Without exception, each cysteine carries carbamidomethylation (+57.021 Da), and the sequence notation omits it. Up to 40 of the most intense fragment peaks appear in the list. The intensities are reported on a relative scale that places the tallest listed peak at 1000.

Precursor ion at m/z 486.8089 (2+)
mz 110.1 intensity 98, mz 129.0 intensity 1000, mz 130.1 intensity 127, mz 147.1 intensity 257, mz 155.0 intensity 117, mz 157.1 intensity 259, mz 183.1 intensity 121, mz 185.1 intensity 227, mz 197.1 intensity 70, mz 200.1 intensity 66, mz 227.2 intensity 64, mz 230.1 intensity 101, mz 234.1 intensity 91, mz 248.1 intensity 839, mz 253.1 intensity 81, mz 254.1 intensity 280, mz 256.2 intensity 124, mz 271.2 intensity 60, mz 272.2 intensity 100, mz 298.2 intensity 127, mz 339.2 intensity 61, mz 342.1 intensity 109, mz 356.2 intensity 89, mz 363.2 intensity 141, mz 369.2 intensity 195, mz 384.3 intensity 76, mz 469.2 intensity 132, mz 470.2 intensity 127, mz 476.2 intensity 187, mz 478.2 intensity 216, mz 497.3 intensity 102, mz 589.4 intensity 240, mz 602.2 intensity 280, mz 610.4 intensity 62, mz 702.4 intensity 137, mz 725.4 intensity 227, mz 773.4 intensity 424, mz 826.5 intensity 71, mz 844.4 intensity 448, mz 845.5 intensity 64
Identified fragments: 147.1 is y1 | 248.1 is y2 | 363.2 is y3 | 476.2 is y4 | 589.4 is y5 | 702.4 is y6 | 773.4 is y7 | 844.4 is y8 | 200.1 is b2 | 271.2 is b3 | 384.3 is b4 | 497.3 is b5 | 610.4 is b6 | 725.4 is b7 | 129.0 is y1-H2O | 230.1 is y2-H2O | 183.1 is b2-NH3 | 253.1 is b3-H2O | 254.1 is b3-NH3 | 356.2 is a4 | 845.5 is y8 M+1
Rank 1: KAAILLDTK [confident]
PTMs: none
Chemical formula: C44H81N11O13
Explained intensity: 66%
Observed mass: 971.603 Da

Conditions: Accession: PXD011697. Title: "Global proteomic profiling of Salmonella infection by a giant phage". Origin (species): Salmonella phage SPN3US. Proteolysis was carried out with trypsin. Instrument = Orbitrap Fusion Lumos. Fragment masses are of low resolution, good to about 0.5 m/z.